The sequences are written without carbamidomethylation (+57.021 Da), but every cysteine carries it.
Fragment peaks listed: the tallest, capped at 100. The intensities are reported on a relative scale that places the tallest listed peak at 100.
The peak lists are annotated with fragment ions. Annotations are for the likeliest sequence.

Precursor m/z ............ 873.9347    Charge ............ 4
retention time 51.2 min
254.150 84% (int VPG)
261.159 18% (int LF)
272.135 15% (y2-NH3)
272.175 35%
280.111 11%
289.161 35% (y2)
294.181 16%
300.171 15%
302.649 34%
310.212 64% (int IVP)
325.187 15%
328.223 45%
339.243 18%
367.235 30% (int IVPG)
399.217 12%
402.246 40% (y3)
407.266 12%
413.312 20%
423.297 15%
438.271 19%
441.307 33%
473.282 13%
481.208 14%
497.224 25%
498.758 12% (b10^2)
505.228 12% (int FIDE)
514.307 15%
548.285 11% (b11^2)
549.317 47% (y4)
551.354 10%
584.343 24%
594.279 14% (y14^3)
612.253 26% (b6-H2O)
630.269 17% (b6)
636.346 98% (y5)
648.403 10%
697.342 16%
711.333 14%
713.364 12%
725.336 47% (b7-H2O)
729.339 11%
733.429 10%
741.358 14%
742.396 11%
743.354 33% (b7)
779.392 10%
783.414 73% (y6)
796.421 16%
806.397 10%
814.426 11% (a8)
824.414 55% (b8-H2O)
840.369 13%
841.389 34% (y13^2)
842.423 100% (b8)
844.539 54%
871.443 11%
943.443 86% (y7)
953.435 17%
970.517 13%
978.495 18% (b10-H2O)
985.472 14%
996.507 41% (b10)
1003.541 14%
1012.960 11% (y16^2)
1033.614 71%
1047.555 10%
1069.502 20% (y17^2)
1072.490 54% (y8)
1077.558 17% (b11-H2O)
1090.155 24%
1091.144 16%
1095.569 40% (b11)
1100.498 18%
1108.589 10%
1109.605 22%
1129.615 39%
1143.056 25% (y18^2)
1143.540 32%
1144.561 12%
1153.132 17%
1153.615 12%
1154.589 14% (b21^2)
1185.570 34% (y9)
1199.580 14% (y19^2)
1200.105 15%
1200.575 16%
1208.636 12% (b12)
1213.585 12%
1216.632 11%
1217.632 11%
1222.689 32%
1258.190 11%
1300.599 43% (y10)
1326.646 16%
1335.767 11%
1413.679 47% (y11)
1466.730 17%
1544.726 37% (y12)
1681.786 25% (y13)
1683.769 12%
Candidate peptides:
1. EEGKADIVPGVLFIDEVHMLDIECFSFLNR (confidence 99%)
PTMs: only the fixed ones; Intensity explained: 56%; Bond coverage: 21 of 29; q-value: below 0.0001; Source protein: RuvB-like helicase (EmuJ_000332300, A0A068Y0G5); Residues the ladder does not order: E1-D6, P9-G10, D15-E16, N29-R30

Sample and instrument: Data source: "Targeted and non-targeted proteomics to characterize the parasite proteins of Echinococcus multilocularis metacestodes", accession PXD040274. Sample from Echinococcus multilocularis. Proteins were digested with trypsin. Fragmentation = HCD.